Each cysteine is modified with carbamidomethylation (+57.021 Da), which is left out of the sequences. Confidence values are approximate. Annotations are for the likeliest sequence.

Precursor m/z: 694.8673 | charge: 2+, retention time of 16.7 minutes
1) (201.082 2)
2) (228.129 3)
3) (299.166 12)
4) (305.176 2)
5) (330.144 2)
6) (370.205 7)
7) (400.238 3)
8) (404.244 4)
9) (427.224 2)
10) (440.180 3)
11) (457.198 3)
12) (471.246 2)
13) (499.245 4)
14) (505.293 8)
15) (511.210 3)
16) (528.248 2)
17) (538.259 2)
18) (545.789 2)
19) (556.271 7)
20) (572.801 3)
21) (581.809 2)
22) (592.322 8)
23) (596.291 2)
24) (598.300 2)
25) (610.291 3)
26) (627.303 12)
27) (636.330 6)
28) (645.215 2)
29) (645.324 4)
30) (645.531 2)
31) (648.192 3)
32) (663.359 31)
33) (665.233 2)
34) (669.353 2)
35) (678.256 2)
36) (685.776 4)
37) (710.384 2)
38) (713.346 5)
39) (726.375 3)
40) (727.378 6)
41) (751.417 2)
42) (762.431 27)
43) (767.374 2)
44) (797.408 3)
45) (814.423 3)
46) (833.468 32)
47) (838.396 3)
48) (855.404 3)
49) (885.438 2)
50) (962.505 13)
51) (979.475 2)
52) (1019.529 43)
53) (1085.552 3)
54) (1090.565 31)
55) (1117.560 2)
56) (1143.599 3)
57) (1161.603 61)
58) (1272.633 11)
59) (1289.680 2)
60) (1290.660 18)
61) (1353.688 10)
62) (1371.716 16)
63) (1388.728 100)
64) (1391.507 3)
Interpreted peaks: y3 +TGK = 305.176 | y4 +V = 404.244 | y5 +T = 505.293 | y6 +S = 592.322 | y7 +A = 663.359 | y8 +V = 762.431 | y9 +A = 833.468 | y10 +E = 962.505 | y11 +G = 1019.529 | y12 +A = 1090.565 | y12^2 = 545.789 | y13 +A = 1161.603 | y14 +Q = 1289.680 | y14^2 = 645.324 | b2 +VQ = 228.129 | b3 +A = 299.166 | b4 +A = 370.205 | b5 +G = 427.224 | b6 +E = 556.271 | b7 +A = 627.303 | b8 +V = 726.375 | b9 +A = 797.408 | y13-H2O = 1143.599 | y13-NH3^2 = 572.801 | y14-NH3 = 1272.633 | y14-H2O^2 = 636.330 | b6-H2O = 538.259 | b7-NH3 = 610.291 | prec = 1388.728
Putative IDs: {"VQAAGEAVASTVTGK": "99%"}
Formula: C58H101N17O22 | Explained intensity: 78% | Bond coverage: 12 of 14 | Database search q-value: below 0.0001 | Protein match: tRNA-binding domain-containing protein (PDIGIT_LOCUS1919, A0A9W4XHN4) | Order not fixed by the main ion series: T13-K15

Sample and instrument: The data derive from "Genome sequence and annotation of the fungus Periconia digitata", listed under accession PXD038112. Sample source (organism): Periconia digitata. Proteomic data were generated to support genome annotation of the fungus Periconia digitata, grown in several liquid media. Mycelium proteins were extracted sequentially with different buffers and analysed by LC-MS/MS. Conditions of this sample: strain: Y3 (CNCM I-4278); material: mycelium. Proteolysis was carried out with trypsin. The mass spectrometer was timsTOF Pro.